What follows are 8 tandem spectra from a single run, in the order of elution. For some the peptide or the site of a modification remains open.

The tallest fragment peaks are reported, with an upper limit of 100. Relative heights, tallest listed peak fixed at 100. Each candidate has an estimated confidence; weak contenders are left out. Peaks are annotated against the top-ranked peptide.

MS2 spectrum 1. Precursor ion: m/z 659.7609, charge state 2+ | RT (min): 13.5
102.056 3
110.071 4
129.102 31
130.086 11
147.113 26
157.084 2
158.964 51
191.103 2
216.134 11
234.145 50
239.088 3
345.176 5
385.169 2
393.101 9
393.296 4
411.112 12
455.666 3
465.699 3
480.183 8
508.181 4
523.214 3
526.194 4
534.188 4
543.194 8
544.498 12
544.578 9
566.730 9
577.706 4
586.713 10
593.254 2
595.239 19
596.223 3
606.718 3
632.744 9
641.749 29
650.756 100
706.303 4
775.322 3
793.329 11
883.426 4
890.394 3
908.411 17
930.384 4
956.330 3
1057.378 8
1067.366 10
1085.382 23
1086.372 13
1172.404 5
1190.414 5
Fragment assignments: y1 +K at 147.113, y2 +S at 234.145, y3 +E[+21.9819] at 385.169, y6 +SSF at 706.303, y7 +S at 793.329, y8 +H at 930.384, y8 2+ at 465.699, y9 2+ +D at 523.214, y10 2+ +S at 566.730, y11 2+ +G at 595.239, b5 at 526.194, b10 at 1085.382, b10 2+ at 543.194, b11 +S at 1172.404, b11 2+ at 586.713, y1-H2O at 129.102, y1-NH3 at 130.086, y2-H2O at 216.134, y7-H2O at 775.322, b5-H2O at 508.181, b10-H2O at 1067.366, b10-H2O 2+ at 534.188, b11-H2O 2+ at 577.706, a1 at 102.056, a10 at 1057.378, parent-H2O 2+ at 650.756, H immonium at 110.071
Candidate sequences:
1. EGSDHSSSFESK plus a sodium ion in place of a proton (+21.982 Da), site not determined (prob. 90%)
Species: Homo sapiens | Measured neutral mass: 1317.507 Da

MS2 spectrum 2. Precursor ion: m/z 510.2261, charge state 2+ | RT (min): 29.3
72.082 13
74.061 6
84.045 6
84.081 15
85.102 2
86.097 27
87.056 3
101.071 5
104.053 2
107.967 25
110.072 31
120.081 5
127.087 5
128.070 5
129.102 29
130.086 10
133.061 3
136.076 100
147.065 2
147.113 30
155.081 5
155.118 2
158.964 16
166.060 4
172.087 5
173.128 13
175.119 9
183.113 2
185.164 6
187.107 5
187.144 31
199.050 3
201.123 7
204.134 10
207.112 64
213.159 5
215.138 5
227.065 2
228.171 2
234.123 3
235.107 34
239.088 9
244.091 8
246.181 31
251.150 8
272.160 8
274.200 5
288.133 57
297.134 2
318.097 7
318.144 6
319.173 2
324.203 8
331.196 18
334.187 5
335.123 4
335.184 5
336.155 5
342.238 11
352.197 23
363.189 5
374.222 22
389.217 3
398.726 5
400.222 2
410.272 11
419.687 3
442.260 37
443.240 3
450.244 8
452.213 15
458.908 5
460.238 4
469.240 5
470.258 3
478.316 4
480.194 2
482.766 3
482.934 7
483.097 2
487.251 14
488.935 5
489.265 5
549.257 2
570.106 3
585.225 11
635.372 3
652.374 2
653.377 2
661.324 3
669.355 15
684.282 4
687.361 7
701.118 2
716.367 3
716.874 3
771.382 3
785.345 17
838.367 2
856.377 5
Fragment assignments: y1 +K at 147.113, y3 +PS at 331.196, y5 +SS[+79.9663] at 585.225, y7 +TV at 785.345, y8 +A at 856.377, b2 +YA at 235.107, b3 +T at 336.155, y1-H2O at 129.102, y1-NH3 at 130.086, y4-H3PO4 at 400.222, y5-H3PO4 at 487.251, y7-H3PO4 at 687.361, y8-H2O at 838.367, y8-H2O 2+ at 419.687, b3-H2O at 318.144, a2 at 207.112, int(ATV) at 272.160, V immonium at 72.082, T immonium at 74.061, K-NH3 immonium at 84.081, Y immonium at 136.076
Candidate sequences:
1. YATVSS[+79.9663]PSK (prob. 75%)
2. YATVS[+79.9663]SPSK (prob. 20%)
Species: Homo sapiens | Measured neutral mass: 1018.438 Da

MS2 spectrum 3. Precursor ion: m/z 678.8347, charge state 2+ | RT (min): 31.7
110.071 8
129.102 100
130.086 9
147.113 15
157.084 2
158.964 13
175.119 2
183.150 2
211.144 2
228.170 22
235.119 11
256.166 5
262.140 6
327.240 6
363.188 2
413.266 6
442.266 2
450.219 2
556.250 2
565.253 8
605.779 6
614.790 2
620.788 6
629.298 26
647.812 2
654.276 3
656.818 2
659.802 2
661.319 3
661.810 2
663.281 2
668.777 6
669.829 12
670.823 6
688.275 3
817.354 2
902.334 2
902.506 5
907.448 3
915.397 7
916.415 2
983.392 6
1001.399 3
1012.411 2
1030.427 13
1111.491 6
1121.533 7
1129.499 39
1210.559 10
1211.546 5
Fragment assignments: y1 +K at 147.113, y2 +D at 262.140, y3 +T at 363.188, y4 +S at 450.219, y6 +SE[+21.9819] at 688.275, y8 +NI at 915.397, y9 +D at 1030.427, y10 +V at 1129.499, y10 2+ at 565.253, y11 2+ +K at 629.298, b2 +VK at 228.170, b3 +V at 327.240, b4 +D at 442.266, b8 at 907.448, b11 +STD at 1210.559, b11 2+ at 605.779, y1-H2O at 129.102, y1-NH3 at 130.086, y9-H2O at 1012.411, y10-H2O at 1111.491, y10-H2O 2+ at 556.250, y11-NH3 2+ at 620.788, b2-NH3 at 211.144, parent-H2O 2+ at 669.829
Candidate sequences:
1. VKVDNISESTDK and a sodium ion in place of a proton (+21.982 Da), position not fixed by the fragments (prob. 90%)
Species: Homo sapiens | Measured neutral mass: 1355.655 Da

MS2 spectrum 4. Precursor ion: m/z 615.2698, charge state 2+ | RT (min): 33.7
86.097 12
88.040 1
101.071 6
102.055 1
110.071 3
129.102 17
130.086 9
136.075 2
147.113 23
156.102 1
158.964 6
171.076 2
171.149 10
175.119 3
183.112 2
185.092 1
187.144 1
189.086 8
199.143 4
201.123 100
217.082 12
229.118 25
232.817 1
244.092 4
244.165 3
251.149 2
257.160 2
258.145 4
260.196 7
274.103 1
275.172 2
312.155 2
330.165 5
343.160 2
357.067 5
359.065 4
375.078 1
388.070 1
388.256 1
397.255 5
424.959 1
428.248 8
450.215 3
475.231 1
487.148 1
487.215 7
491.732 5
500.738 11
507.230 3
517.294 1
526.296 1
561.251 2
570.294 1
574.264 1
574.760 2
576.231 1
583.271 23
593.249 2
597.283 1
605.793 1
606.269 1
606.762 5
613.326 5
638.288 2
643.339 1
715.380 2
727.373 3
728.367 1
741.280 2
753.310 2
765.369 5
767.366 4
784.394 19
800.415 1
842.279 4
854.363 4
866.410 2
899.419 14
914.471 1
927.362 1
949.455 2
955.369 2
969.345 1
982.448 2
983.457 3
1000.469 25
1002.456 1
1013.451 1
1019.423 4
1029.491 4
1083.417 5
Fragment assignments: y1 +K at 147.113, y2 +Q at 275.172, y3 +L at 388.256, y4 +E at 517.294, y6 +PE[+21.9819] at 765.369, y7 +T at 866.410, y8 +M[+15.9949] at 1013.451, y8 2+ at 507.230, b2 +SE at 217.082, b7 at 842.279, b8 +L at 955.369, b9 +Q at 1083.417, y1-H2O at 129.102, y1-NH3 at 130.086, y2-H2O at 257.160, y2-NH3 at 258.145, y8-CH4SO at 949.455, y8-CH4SO 2+ at 475.231, b9-CH4SO at 1019.423, a2 at 189.086, a8 at 927.362, parent-CH4SO 2+ at 583.271, parent-H2O 2+ at 606.269, parent-NH3 2+ at 606.762, L/I immonium at 86.097, Q immonium at 101.071, E immonium at 102.055
Candidate sequences:
1. SEM[+15.9949]TPEELQK, carrying a sodium ion in place of a proton (+21.982 Da) at an undetermined site (prob. 90%)
Species: Homo sapiens | Measured neutral mass: 1228.525 Da

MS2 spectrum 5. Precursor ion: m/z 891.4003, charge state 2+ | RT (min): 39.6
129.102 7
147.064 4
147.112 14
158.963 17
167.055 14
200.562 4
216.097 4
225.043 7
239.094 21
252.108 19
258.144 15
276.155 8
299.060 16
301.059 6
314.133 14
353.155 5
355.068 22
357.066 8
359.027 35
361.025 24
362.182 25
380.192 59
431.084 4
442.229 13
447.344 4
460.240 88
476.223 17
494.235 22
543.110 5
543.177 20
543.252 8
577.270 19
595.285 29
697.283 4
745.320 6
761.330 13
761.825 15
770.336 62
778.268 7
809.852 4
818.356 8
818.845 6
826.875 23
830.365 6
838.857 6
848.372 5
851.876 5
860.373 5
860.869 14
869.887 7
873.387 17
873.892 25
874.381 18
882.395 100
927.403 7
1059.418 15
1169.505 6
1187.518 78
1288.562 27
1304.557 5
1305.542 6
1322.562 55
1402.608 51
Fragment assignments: y1 +K at 147.112, y2 +E at 276.155, y4 +PS at 460.240, y9 at 927.403, y11 +PY at 1187.518, y12 +T at 1288.562, y13 +N at 1402.608, y14 2+ +H at 770.336, y15 2+ +L at 826.875, b3 +ELH at 380.192, b4 +N at 494.235, b5 +T at 595.285, b12 at 1322.562, y1-H2O at 129.102, y2-H2O at 258.144, y4-H2O at 442.229, y11-H2O at 1169.505, y14-H2O 2+ at 761.330, y14-NH3 2+ at 761.825, b3-H2O at 362.182, b4-H2O at 476.223, b5-H2O at 577.270, b12-H2O at 1304.557, b12-NH3 at 1305.542, b14-NH3 2+ at 745.320, parent-H2O 2+ at 882.395, int(NT) at 216.097, int(HN) at 252.108, int(PSE) at 314.133, int(HNT) at 353.155
Candidate sequences:
1. ELHNTPYGTASEPSEK + a sodium ion in place of a proton (+21.982 Da) (site open) (prob. 90%)
Species: Homo sapiens | Measured neutral mass: 1780.786 Da

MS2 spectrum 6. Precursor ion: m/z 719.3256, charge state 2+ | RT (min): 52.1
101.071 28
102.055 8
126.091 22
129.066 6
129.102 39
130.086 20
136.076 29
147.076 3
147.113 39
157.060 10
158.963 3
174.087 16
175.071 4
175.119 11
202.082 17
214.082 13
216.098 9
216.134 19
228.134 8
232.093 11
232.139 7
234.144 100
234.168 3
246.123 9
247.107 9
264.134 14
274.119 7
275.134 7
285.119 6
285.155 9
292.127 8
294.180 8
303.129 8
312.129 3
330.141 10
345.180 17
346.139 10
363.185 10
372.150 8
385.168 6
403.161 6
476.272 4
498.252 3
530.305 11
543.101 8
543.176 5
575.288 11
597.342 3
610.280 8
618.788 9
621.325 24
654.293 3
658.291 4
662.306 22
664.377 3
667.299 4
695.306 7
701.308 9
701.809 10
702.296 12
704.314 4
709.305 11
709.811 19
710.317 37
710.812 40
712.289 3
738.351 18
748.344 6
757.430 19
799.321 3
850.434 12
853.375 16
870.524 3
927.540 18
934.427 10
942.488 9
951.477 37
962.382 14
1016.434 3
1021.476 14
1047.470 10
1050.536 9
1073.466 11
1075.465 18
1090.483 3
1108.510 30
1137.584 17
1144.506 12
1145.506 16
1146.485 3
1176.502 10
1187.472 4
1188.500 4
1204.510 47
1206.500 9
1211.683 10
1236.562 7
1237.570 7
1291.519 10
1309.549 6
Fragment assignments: no ion series assigned
Candidate sequences: unidentified
Measured neutral mass: 1436.637 Da

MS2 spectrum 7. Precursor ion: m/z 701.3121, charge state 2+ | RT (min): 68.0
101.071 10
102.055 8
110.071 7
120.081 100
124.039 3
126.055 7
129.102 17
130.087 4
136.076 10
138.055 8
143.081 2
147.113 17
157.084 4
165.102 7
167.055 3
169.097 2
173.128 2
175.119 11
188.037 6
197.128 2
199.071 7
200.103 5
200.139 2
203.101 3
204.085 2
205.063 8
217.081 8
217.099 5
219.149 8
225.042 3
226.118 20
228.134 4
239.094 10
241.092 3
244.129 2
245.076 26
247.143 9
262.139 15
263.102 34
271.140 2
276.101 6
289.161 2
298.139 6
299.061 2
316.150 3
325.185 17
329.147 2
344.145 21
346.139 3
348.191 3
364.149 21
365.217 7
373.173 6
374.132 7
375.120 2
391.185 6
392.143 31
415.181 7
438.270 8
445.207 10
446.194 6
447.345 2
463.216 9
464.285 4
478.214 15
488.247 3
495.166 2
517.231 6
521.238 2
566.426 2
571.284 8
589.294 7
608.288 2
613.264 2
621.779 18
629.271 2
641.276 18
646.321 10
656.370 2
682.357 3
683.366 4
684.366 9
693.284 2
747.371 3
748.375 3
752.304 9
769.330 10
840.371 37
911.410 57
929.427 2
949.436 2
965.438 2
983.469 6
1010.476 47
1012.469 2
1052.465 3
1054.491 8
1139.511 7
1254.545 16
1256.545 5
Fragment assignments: y1 +K at 147.113, y2 +D at 262.139, y3 +E at 391.185, y4 +S at 478.214, y5 +Y at 641.276, y6 +Q at 769.330, y7 +A at 840.371, y8 +A at 911.410, y9 +V at 1010.476, y10 +E at 1139.511, y11 +N[+0.9840] at 1254.545, b2 +FN[+0.9840] at 263.102, b3 +E at 392.143, y1-H2O at 129.102, y1-NH3 at 130.087, y2-H2O at 244.129, y3-H2O at 373.173, y6-NH3 at 752.304, b3-H2O at 374.132, b3-NH3 at 375.120, a3 at 364.149, int(AA) at 143.081, int(SE-H2O) at 199.071, int(AQ) at 200.103, int(SE) at 217.081, int(N[+0.9840]E) at 245.076, int(AAQ) at 271.140, int(N[+0.9840]EV) at 344.145, int(N[+0.9840]EVA) at 415.181, Q immonium at 101.071, E immonium at 102.055, F immonium at 120.081, Y immonium at 136.076
Candidate sequences:
1. FN[+0.9840]EVAAQYSEDK (prob. 99%)
Theoretical neutral mass: 1400.6096 Da | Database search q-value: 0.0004 | Species: Homo sapiens | Measured neutral mass: 1400.610 Da

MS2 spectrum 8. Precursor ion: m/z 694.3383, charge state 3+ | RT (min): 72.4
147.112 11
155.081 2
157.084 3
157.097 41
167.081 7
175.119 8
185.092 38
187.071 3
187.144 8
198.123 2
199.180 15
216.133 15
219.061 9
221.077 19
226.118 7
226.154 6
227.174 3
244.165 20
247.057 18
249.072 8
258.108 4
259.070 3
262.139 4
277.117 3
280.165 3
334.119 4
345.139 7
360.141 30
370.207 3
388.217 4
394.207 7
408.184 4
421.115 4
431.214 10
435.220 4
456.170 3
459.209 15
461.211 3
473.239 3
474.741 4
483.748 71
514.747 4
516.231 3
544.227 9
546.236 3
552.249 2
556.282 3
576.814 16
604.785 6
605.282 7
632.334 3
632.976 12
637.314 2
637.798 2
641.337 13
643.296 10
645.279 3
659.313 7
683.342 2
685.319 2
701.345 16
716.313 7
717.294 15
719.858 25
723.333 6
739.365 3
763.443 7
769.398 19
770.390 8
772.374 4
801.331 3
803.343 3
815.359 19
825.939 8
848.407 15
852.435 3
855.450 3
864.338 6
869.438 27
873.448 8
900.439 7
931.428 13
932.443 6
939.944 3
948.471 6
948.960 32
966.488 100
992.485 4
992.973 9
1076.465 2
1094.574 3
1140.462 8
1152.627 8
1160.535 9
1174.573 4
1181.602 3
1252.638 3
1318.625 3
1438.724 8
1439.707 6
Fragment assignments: y1 +K at 147.112, y2 +P at 244.165, y4 +GS at 388.217, y7 +PSE at 701.345, y8 +A at 772.374, y9 +P at 869.438, y9 2+ at 435.220, y10 +P at 966.488, y10 2+ at 483.748, y11 +K at 1094.574, y12 +S at 1181.602, y13 +A at 1252.638, y15 +GE at 1438.724, y15 2+ at 719.858, y16 2+ +V at 769.398, y17 2+ +L at 825.939, y18 2+ +C[+45.9877] at 900.439, y19 2+ +P at 948.960, y19 3+ at 632.976, y20 2+ +S at 992.485, b2 +PS at 185.092, b5 +PC[+45.9877]L at 544.227, b6 +V at 643.296, b15 2+ at 739.365, y2-H2O at 226.154, y4-H2O at 370.207, y7-H2O at 683.342, y10-H2O at 948.471, y10-H2O 2+ at 474.741, y19-H2O 2+ at 939.944, b2-H2O at 167.081, a2 at 157.097, a5 at 516.231, int(GE) at 187.071, int(SK-H2O) at 198.123, int(SK) at 216.133, int(PC[+45.9877]-CO) at 219.061, int(PC[+45.9877]) at 247.057, int(GEA) at 258.108, int(GEAS) at 345.139, int(PC[+45.9877]L) at 360.141, int(PC[+45.9877]LV) at 459.209
Candidate sequences:
1. PSPC[+45.9877]LVGEASKPPAPSEGSPK (prob. 99%)
Theoretical neutral mass: 2079.9969 Da | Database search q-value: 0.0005 | Species: Homo sapiens | Measured neutral mass: 2079.993 Da

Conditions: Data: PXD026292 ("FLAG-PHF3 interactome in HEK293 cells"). The sample under study is from Homo sapiens. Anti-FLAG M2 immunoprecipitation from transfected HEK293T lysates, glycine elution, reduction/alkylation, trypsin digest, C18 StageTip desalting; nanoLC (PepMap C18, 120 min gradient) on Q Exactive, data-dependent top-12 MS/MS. The proteins had been digested by trypsin. Acquisition: HCD on Q Exactive.